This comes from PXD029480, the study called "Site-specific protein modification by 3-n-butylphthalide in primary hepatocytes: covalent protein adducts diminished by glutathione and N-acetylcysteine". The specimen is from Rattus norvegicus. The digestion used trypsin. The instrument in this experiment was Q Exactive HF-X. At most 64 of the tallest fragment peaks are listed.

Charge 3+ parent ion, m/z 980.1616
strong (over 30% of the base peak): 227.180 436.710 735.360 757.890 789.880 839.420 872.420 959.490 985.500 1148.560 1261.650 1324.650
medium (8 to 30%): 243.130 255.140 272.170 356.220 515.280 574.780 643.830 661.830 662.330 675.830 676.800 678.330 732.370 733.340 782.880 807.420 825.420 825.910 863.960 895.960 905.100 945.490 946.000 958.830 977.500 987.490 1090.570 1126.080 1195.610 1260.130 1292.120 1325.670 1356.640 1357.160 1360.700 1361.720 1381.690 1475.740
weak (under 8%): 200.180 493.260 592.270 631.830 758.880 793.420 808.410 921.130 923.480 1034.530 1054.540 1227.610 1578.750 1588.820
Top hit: ILEEGM[Oxidation]AARPEHIDVIYLHGYGWPR (very strong, 99%)
Modifications: oxidation on M6
Formula: C134H200N36O37S
Monoisotopic mass: 2937.4596 Da
Matched intensity: 70%
Cleavages seen: 16 of 24
Protein: Peroxisomal bifunctional enzyme (Ehhadh, P07896)
Residues: 633-657
Taxon: Rattus norvegicus
Marked peaks: y7 at 872.420, b14^2+ at 789.880, y6 at 735.360, y9 at 1148.560, y8 at 985.500, b15^2+ at 839.420, y10 at 1261.650, y7^2+ at 436.710, a9 at 959.490, y23-CH4SO^2+ at 1324.650, y12 at 1475.740, p-CH4SO^3+ at 958.830, b12^2+ at 675.830, b16^2+ at 895.960, y11 at 1360.700, y2 at 272.170, b9 at 987.490, b17^2+ at 977.500, y21-CH4SO^2+ at 1195.610, y4 at 515.280, y22-CH4SO^2+ at 1260.130, y9^2+ at 574.780, b3 at 356.220, y5 at 678.330, y23^2+ at 1356.640, y22^2+ at 1292.120, b13^2+ at 732.370, y13 at 1588.820, y21^2+ at 1227.610, y8^2+ at 493.260, y17^2+ at 1054.540, b14 at 1578.750, int. PEHID at 592.270